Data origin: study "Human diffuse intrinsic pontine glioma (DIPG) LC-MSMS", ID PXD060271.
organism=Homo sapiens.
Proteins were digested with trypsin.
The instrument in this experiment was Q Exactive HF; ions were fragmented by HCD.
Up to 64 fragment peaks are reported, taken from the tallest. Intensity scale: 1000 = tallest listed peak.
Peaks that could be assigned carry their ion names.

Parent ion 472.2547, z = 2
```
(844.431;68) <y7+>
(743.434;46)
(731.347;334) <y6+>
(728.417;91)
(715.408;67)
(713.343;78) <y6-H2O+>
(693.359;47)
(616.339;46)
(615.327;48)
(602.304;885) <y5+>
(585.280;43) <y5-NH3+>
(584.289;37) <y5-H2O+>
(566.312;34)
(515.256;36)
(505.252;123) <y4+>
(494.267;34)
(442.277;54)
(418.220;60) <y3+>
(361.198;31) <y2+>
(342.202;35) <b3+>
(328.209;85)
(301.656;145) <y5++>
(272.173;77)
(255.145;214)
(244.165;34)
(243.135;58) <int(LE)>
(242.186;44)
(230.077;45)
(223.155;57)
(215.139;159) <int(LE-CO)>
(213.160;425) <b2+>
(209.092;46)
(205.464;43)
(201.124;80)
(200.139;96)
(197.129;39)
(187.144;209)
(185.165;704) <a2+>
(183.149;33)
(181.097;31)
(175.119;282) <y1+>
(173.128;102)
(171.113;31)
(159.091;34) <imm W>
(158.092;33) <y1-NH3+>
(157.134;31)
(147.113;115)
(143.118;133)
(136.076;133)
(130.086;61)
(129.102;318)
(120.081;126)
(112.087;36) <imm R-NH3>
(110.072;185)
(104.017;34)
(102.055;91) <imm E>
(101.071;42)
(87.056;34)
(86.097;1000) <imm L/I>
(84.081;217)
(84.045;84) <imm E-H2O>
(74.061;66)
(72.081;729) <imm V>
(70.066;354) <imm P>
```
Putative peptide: VLEPSGWR - 99%
Chemical formula: C43H66N12O12; Monoisotopic mass: 942.4923 Da; Mass error: +2.7 ppm; Backbone bonds with an ion: 7 of 7; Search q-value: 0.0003; Protein match: SHC SH2 domain-binding protein 1 (SHCBP1, Q8NEM2); Taxon: Homo sapiens; Order not fixed by the main ion series: none